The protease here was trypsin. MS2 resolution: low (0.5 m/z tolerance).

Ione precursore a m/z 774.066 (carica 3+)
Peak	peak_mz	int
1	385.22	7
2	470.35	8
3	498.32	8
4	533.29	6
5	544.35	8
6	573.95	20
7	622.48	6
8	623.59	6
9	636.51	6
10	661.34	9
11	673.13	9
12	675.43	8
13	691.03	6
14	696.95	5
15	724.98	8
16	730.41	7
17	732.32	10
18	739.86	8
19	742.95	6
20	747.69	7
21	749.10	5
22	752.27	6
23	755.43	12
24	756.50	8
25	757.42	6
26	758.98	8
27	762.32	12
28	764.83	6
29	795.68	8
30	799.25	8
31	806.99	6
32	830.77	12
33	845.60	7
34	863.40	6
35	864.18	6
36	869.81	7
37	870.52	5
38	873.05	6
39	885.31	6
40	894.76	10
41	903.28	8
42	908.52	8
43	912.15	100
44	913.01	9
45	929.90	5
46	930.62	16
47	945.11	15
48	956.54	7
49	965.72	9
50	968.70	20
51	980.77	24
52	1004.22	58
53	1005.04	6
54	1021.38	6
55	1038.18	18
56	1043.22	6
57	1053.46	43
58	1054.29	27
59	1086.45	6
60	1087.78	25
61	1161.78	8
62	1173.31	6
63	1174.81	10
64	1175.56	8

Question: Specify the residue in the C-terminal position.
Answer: Lysine, i.e. K.

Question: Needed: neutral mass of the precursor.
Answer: It is 2319.176 Da, since (m/z − 1.00728) × 3 gives that value.

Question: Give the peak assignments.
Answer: 385.22 -> b4 | 498.32 -> b5 | 533.29 -> y5 | 573.95 -> y11++ | 636.51 -> b12++ | 661.34 -> y6 | 732.32 -> y7 | 806.99 -> y15++ | 830.77 -> b16++ | 894.76 -> b17++ | 912.15 -> y17++ | 968.70 -> y18++ | 980.77 -> b19++ | 1004.22 -> y19++ | 1038.18 -> b20++ | 1053.46 -> y20++ | 1087.78 -> b21++ | 1174.81 -> b11

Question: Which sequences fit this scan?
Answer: DVVALPILHDTPGEMAQATDVK (99%)

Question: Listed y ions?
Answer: y5, y6, y7, y11, y15, y17, y18, y19 and y20.

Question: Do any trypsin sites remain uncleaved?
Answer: Count: 0.

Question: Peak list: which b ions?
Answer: b4, b5, b11, b12, b16, b17, b19, b20 and b21.

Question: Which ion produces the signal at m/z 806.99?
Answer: m/z 806.99, ion y15++, the last 15 residues (LHDTPGEMAQATDVK), charge 2+.